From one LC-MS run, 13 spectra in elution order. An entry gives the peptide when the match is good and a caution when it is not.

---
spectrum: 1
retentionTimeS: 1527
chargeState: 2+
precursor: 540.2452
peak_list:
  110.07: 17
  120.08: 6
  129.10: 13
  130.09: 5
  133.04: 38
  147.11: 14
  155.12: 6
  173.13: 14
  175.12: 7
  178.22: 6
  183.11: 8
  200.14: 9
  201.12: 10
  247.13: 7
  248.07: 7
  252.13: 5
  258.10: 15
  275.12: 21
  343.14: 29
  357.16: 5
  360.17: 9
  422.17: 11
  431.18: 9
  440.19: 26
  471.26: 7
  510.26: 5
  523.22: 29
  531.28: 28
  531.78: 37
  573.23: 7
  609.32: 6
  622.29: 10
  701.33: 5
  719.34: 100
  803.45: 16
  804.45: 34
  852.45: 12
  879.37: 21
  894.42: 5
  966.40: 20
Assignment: LSC[Carbamidomethyl]PVTC[Carbamidomethyl]DK
Confidence: 99%
Monoisotopic mass: 1078.4787 Da | Share of listed intensity explained: 61% | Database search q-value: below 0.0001
Marked peaks: 719.34 -> y(6); 133.04 -> imm. C(cam); 523.22 -> y(4); 343.14 -> b(3)-H2O; 440.19 -> y(7)^2; 879.37 -> y(7); 966.40 -> y(8); 147.11 -> y(1); 173.13 -> a(2); 129.10 -> y(1)-H2O; 422.17 -> y(3); 622.29 -> y(5); 201.12 -> b(2); 360.17 -> y(6)^2; 431.18 -> y(7)-H2O^2; 183.11 -> b(2)-H2O; 573.23 -> internal-PVTC[Carbamidomethyl]D; 248.07 -> internal-SC[Carbamidomethyl]; 357.16 -> internal-C[Carbamidomethyl]PV; 130.09 -> y(1)-NH3; 701.33 -> y(6)-H2O

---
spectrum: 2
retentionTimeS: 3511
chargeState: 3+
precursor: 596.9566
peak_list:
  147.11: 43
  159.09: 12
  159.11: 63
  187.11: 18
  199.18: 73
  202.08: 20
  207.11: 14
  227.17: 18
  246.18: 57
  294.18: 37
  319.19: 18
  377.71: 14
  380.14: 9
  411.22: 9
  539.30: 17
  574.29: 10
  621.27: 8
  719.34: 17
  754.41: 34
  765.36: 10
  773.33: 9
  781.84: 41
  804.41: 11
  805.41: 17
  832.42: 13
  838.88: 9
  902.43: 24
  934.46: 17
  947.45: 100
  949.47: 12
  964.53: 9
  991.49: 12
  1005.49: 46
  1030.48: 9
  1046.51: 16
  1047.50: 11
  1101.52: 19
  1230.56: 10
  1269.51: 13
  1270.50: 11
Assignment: LLSNMEAQHNDLEFK
Confidence: 99%
Monoisotopic mass: 1787.8512 Da | Share of listed intensity explained: 33% | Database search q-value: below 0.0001
Marked peaks: 199.18 -> a(2); 147.11 -> y(1); 781.84 -> y(13)^2; 294.18 -> y(2); 902.43 -> y(7); 1101.52 -> y(9); 227.17 -> b(2); 765.36 -> y(6); 1230.56 -> y(10); 773.33 -> y(13)-NH3^2; 411.22 -> b(4)-NH3; 1030.48 -> y(8)

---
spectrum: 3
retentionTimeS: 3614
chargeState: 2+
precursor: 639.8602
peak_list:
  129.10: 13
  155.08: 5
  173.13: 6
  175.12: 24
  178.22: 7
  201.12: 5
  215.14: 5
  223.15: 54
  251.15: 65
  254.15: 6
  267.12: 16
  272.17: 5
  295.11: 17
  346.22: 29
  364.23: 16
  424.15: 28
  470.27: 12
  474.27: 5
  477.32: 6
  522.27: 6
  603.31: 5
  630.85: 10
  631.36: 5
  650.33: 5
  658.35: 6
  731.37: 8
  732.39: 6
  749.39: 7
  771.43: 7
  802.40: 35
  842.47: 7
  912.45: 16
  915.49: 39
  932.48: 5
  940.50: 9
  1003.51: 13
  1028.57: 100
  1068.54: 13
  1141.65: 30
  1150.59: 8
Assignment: HLLIAQELADR
Confidence: 99%
Monoisotopic mass: 1277.7092 Da | Share of listed intensity explained: 63% | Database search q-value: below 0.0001
Marked peaks: 1028.57 -> y(9); 251.15 -> b(2); 223.15 -> a(2); 915.49 -> y(8); 802.40 -> y(7); 1141.65 -> y(10); 346.22 -> b(3)-H2O; 175.12 -> y(1); 364.23 -> b(3); 731.37 -> y(6); 477.32 -> b(4); 474.27 -> y(4); 603.31 -> y(5)

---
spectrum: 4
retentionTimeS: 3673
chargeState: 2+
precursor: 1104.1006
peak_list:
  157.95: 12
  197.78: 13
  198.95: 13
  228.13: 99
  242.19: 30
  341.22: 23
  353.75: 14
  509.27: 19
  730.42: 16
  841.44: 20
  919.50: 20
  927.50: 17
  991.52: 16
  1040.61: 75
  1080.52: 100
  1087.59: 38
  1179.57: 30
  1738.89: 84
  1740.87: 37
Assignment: INLKPSYLVVPQTGFHHEK
Confidence: 90%
Monoisotopic mass: 2206.1899 Da | Share of listed intensity explained: 54% | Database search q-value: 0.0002
Marked peaks: 1080.52 -> y(9); 228.13 -> b(2); 1738.89 -> y(15); 242.19 -> internal-LK; 1179.57 -> y(10); 341.22 -> b(3)

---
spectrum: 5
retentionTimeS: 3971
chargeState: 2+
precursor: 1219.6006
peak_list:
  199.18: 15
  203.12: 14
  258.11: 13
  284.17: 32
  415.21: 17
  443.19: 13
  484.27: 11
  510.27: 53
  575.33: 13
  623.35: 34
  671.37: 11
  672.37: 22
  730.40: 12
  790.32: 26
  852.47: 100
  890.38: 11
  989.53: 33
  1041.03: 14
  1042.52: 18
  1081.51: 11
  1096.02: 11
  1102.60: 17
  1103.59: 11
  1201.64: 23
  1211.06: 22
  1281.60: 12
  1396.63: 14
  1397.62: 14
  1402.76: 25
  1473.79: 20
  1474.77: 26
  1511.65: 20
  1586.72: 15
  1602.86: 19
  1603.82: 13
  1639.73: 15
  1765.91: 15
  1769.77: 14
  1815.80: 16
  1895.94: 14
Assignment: MVQGQEYEAGGSVIHPLNLHMK
Confidence: 90%
Monoisotopic mass: 2437.1882 Da | Share of listed intensity explained: 40% | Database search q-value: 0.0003
Marked peaks: 852.47 -> y(7); 989.53 -> y(8); 1402.76 -> y(13); 1211.06 -> prec-NH3^2; 1473.79 -> y(14); 1602.86 -> y(15); 1102.60 -> y(9); 415.21 -> y(3); 1765.91 -> y(16); 1586.72 -> b(15); 203.12 -> a(2); 258.11 -> internal-EAG; 1096.02 -> y(20)-NH3^2
Apparently also in the isolation window: LLEQWEKDDDIEEGDLPEHK/2 at m/z 1219.57, with 284.17 -> y(2); 484.27 -> b(4); 510.27 -> y(4); 623.35 -> y(5); 1042.52 -> b(8); 1281.60 -> y(11); 1511.65 -> y(13); 1639.73 -> y(14)

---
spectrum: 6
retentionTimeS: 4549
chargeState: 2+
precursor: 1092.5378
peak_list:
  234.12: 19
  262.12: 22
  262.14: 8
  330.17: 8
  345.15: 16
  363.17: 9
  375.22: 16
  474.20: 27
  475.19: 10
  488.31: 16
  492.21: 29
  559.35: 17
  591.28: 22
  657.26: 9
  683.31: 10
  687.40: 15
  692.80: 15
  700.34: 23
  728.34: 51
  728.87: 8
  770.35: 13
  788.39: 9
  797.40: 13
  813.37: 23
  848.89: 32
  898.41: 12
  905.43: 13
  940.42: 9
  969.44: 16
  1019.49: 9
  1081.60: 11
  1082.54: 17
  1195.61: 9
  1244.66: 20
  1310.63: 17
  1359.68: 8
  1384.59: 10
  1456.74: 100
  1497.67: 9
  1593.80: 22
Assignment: NFTEVHPDYGSHIQALLDK
Confidence: 99%
Monoisotopic mass: 2183.0647 Da | Share of listed intensity explained: 85% | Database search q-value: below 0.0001
Marked peaks: 1456.74 -> y(13); 728.34 -> b(6); 848.89 -> b(15)^2; 492.21 -> b(4); 474.20 -> b(4)-H2O; 813.37 -> b(14)^2; 700.34 -> a(6); 591.28 -> b(5); 262.12 -> b(2); 1593.80 -> y(14); 1244.66 -> y(11); 234.12 -> a(2); 559.35 -> y(5); 488.31 -> y(4); 375.22 -> y(3); 345.15 -> b(3)-H2O; 692.80 -> b(12)^2; 687.40 -> y(6); 905.43 -> b(16)^2; 797.40 -> y(14)^2; 1081.60 -> y(10); 1384.59 -> b(12); 1497.67 -> b(13); 788.39 -> y(14)-H2O^2; 363.17 -> b(3); 1019.49 -> b(18)^2; 657.26 -> internal-PDYGSH; 940.42 -> b(8); 728.87 -> y(13)^2; 262.14 -> y(2); 1359.68 -> y(12); 330.17 -> internal-TEV

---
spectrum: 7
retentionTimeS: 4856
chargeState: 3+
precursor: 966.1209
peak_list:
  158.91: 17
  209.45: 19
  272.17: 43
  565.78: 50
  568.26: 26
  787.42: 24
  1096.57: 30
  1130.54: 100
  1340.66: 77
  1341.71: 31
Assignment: DAVNQMAVC[Carbamidomethyl]PGNAVEPLPSNSENLQNK
Confidence: 60%
Runners-up: none of these (prob. 40%)
Marked peaks: 1130.54 -> y(10); 1340.66 -> y(12); 565.78 -> y(10)^2

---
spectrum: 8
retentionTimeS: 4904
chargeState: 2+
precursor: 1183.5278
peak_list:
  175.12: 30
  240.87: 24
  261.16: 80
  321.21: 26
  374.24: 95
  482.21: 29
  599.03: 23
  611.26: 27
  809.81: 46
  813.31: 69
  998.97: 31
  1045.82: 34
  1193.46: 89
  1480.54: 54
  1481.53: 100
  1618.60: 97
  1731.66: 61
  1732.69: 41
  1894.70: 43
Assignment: FLLVYLHGDDHQDSDEFC[Carbamidomethyl]R
Confidence: 90%
Monoisotopic mass: 2365.0433 Da | Share of listed intensity explained: 47% | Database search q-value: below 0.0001
Marked peaks: 374.24 -> b(3); 1193.46 -> y(9); 261.16 -> b(2); 813.31 -> y(6); 1480.54 -> y(12); 175.12 -> y(1); 482.21 -> y(3); 611.26 -> y(4)

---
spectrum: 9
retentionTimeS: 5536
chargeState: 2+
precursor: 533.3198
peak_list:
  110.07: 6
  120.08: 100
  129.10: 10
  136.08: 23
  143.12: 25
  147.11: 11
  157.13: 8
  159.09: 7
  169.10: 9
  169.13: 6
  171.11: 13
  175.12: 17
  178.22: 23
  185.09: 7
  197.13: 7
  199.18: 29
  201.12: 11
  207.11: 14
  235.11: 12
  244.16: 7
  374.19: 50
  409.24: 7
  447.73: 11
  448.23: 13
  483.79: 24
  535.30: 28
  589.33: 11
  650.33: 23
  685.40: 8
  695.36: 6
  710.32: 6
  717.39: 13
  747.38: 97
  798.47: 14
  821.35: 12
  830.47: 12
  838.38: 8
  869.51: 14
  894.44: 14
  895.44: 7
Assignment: VPAILYYVK
Confidence: 90%
Monoisotopic mass: 1064.6270 Da | Share of listed intensity explained: 16% | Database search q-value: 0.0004
Marked peaks: 483.79 -> y(8)^2; 136.08 -> imm. Y; 869.51 -> y(7); 798.47 -> y(6); 147.11 -> y(1); 129.10 -> y(1)-H2O; 685.40 -> y(5); 197.13 -> b(2); 169.13 -> a(2)
Apparently also in the isolation window: GLFPDNFVR/2 at m/z 532.78, with 171.11 -> b(2); 175.12 -> y(1); 535.30 -> y(4); 650.33 -> y(5); 747.38 -> y(6); 894.44 -> y(7)

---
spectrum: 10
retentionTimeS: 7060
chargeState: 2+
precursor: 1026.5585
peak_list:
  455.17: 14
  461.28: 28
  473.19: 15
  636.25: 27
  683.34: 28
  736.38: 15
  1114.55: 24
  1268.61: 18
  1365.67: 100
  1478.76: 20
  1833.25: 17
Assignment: IISFLLPPDESLHSLQSR
Confidence: 60%
Runners-up: none of these (prob. 40%)
Marked peaks: 1365.67 -> y(12); 461.28 -> b(4); 683.34 -> y(12)^2; 1478.76 -> y(13); 1268.61 -> y(11)

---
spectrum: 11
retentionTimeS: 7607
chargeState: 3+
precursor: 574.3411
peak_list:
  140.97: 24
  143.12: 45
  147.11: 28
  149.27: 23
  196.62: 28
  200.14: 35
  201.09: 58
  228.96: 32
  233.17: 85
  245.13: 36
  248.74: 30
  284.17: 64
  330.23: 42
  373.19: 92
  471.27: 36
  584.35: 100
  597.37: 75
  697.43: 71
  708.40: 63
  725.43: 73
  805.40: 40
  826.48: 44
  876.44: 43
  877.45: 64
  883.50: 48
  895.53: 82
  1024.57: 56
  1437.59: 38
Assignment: KWVGILEGLQSILHK
Confidence: 99%
Monoisotopic mass: 1720.0036 Da | Share of listed intensity explained: 51% | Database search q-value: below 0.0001
Marked peaks: 584.35 -> b(5); 895.53 -> y(8); 597.37 -> y(5); 725.43 -> y(6); 697.43 -> b(6); 284.17 -> y(2); 708.40 -> y(6)-NH3; 1024.57 -> y(9); 883.50 -> b(8); 826.48 -> b(7); 471.27 -> b(4); 147.11 -> y(1)

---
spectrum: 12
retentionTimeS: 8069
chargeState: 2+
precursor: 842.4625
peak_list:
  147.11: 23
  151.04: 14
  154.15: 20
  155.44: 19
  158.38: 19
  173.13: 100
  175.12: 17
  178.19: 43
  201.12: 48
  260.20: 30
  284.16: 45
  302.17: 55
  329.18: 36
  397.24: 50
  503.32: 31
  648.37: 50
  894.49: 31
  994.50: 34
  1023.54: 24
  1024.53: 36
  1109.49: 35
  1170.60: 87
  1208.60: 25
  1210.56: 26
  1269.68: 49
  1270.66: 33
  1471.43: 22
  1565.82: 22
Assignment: SLTLVFEYLDKDLK
Confidence: 99%
Monoisotopic mass: 1682.9131 Da | Share of listed intensity explained: 56% | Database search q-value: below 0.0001
Marked peaks: 173.13 -> a(2); 1170.60 -> y(9); 302.17 -> b(3); 397.24 -> b(4)-H2O; 1269.68 -> y(10); 201.12 -> b(2); 284.16 -> b(3)-H2O; 894.49 -> y(7); 503.32 -> y(4); 260.20 -> y(2); 1023.54 -> y(8); 147.11 -> y(1)

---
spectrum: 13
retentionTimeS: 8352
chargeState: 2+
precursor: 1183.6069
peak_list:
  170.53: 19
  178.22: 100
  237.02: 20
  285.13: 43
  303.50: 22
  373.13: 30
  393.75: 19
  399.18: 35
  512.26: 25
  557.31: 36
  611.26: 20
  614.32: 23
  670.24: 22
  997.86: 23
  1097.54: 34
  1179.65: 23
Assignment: FHNIMSNETIGTLAFLTSEIK
Confidence: 60%
Runners-up: none of these (prob. 40%)
Marked peaks: 285.13 -> b(2); 399.18 -> b(3); 512.26 -> b(4); 1179.65 -> y(11)

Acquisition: Taxonomy: Homo sapiens. Sample details: material: retinal pigment epithelium, organelle-enriched fraction; clinical group: early AMD (Minnesota Grading System stage 2). Proteins were proteolysed with trypsin. The experiment used Orbitrap Fusion Lumos as its mass spectrometer.